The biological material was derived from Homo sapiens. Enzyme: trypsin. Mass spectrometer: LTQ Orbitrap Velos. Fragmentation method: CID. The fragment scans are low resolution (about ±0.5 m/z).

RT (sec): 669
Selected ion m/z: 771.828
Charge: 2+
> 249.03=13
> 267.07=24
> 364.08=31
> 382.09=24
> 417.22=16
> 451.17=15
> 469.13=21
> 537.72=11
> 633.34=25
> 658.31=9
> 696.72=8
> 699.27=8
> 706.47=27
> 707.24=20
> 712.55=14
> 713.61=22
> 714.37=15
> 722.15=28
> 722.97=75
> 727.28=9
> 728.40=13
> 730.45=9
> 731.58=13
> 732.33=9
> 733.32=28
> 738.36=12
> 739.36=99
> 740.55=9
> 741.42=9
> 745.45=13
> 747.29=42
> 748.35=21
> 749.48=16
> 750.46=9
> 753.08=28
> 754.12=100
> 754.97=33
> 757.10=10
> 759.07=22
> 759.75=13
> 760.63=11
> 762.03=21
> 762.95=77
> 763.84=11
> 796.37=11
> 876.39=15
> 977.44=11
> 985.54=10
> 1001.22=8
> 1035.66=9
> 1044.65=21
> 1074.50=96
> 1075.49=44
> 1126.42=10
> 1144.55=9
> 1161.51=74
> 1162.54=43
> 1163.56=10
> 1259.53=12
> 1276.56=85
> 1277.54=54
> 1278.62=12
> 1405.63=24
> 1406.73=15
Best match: HEDSPTENSEQGGR
Confidence: very strong
Theoretical neutral mass: 1541.6342 Da; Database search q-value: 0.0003; Organism: Homo sapiens
Labelled peaks: {"y4": 417.22, "y6 +SE": 633.34, "y7 +N": 747.29, "y8 +E": 876.39, "y9 +T": 977.44, "y10 +P": 1074.50, "y10++": 537.72, "y11 +S": 1161.51, "y12 +D": 1276.56, "y13 +E": 1405.63, "b2 +HE": 267.07, "b3 +D": 382.09, "b4 +S": 469.13, "b7 +PTE": 796.37, "b10 +NSE": 1126.42, "y12-NH3": 1259.53, "b2-H2O": 249.03, "b3-H2O": 364.08, "b4-H2O": 451.17, "precursor-H2O++": 762.95, "y7 iso1": 748.35, "y10 iso1": 1075.49, "y11 iso1": 1162.54, "y12 iso1": 1277.54, "y13 iso1": 1406.73}